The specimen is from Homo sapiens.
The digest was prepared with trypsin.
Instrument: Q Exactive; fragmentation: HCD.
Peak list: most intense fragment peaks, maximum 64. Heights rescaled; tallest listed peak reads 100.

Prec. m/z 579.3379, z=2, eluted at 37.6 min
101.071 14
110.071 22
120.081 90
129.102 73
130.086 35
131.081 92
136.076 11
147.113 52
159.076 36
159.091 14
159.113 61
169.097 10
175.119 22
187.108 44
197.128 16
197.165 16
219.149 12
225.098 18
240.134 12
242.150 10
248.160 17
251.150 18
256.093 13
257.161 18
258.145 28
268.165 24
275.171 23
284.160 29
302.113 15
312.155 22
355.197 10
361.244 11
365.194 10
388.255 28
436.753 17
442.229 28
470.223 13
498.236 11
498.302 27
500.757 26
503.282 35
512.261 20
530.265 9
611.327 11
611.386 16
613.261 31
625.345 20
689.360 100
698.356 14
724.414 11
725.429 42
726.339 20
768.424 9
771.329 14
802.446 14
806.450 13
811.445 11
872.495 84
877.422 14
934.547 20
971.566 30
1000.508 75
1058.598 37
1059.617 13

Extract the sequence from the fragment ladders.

For the precursor at m/z 579.3379 in charge state 2+, the neutral mass is 1156.661 Da.

Reading from the C-terminal end, the y series starts at water plus a proton (19.018):
y1 147.113: +128.095 = K
y2 248.160: +101.047 = T
y3 361.244: +113.084 = L/I
y4 498.302: +137.058 = H
y5 611.386: +113.084 = L/I
y6 725.429: +114.043 = N
y7 872.495: +147.066 = F
y8 971.566: +99.071 = V
y9 1058.598: +87.032 = S
Remaining mass between the last y ion and MH+: 99.07 = V

Assigned peptide VSVFNLHITK, theoretical mass 1156.660 Da. The ladders do not distinguish L from I.

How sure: 0.99
Fragment assignments: 147.113 = y1 +K; 248.160 = y2 +T; 361.244 = y3 +I; 498.302 = y4 +H; 611.386 = y5 +L; 725.429 = y6 +N; 872.495 = y7 +F; 436.753 = y7^2; 971.566 = y8 +V; 1058.598 = y9 +S; 187.108 = b2 +VS; 129.102 = y1-18; 130.086 = y1-17; 169.097 = b2-18; 268.165 = b3-18; 530.265 = b5-17; 159.113 = a2; 365.194 = NLH internal; 512.261 = FNLH internal; 110.071 = imm. H; 120.081 = imm. F